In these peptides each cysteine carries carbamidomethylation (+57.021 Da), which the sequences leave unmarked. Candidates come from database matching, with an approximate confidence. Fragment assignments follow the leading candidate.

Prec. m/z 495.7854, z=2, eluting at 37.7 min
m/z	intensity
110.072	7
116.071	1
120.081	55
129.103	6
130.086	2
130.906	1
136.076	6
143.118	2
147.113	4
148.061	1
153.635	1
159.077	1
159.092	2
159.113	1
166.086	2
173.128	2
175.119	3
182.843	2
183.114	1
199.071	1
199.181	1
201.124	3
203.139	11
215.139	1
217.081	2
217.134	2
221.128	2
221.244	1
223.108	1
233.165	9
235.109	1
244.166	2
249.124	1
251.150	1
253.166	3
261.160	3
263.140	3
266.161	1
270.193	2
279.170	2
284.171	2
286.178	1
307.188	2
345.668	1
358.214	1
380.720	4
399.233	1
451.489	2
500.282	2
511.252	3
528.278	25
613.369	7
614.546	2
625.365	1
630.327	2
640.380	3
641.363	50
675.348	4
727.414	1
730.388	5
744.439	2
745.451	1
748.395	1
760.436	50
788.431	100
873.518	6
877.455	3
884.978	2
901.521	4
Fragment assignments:
- y2, 203.139
- b2, 270.193
- b3, 399.233
- b4, 528.278
- b5, 641.363
- b6, 788.431
- b7, 901.521
- b2-NH3, 253.166
- b4-NH3, 511.252
- a4, 500.282
- a5, 613.369
- a6, 760.436
- a7, 873.518
- int IF-CO, 233.165
- int IF, 261.160
- immonium F, 120.081
Ranking:
* LREEIFIA (prob. 0.99)
Modifications: none | Elemental formula: C46H75N11O13 | Share of listed intensity explained: 75% | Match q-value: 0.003 | Cleavage: one end was not made by the enzyme

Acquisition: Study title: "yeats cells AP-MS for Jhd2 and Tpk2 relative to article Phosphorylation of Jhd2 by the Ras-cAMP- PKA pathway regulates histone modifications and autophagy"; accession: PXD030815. The sample derives from Saccharomyces cerevisiae. The sample: material: affinity-purified protein complexes from cell lysate; medium: YPD rich medium; time: grown to OD600 1.0; extract: anti-FLAG or IgG bead affinity purification, on-bead trypsin digest. Peptides were generated by digestion with trypsin. The mass spectrometer used was Q Exactive HF, with HCD as the fragmentation method.